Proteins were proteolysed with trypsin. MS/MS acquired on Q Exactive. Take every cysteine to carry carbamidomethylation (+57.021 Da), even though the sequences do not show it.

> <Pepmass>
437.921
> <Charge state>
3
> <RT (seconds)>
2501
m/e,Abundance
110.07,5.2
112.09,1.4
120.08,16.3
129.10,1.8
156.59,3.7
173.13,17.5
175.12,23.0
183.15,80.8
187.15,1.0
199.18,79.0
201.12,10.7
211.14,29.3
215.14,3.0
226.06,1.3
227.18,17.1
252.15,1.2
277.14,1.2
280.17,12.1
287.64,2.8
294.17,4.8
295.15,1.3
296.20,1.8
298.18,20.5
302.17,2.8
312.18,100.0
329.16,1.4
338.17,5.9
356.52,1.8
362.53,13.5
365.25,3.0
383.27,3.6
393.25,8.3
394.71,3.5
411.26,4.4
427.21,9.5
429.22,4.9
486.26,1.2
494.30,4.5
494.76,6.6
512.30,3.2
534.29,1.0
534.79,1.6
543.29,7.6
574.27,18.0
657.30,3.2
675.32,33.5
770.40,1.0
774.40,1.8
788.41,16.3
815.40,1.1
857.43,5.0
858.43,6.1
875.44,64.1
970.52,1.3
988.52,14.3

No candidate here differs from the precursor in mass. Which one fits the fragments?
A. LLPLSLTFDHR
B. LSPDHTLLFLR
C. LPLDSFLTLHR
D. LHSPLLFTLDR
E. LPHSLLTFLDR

(A)

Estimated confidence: very high, 99%
Ions assigned: y2 (312.18); int. LP-28 (183.15); a2 (199.18); y7 (875.44); y5 (675.32); int. LP (211.14); y1 (175.12); int. PLS (298.18); y4 (574.27); int. LS-28 (173.13); b2 (227.18); y6 (788.41); immonium F (120.08); y8 (988.52); y9^3+ (362.53); int. PLS-18 (280.17); int. LS (201.12); y3 (427.21); y9^2+ (543.29); y8^2+ (494.76); y5^2+ (338.17); immonium H (110.07); y7-18 (857.43); y7-18^2+ (429.22); y2-18 (294.17); int. LPLS (411.26); y2^2+ (156.59); y6^2+ (394.71); int. LT (215.14); y4^2+ (287.64); int. SLT (302.17); y5-18^2+ (329.16); immonium R-17 (112.09); y2-17 (295.15); y8-18 (970.52); y6-18 (770.40); int. LT-28 (187.15); y9-18^2+ (534.29)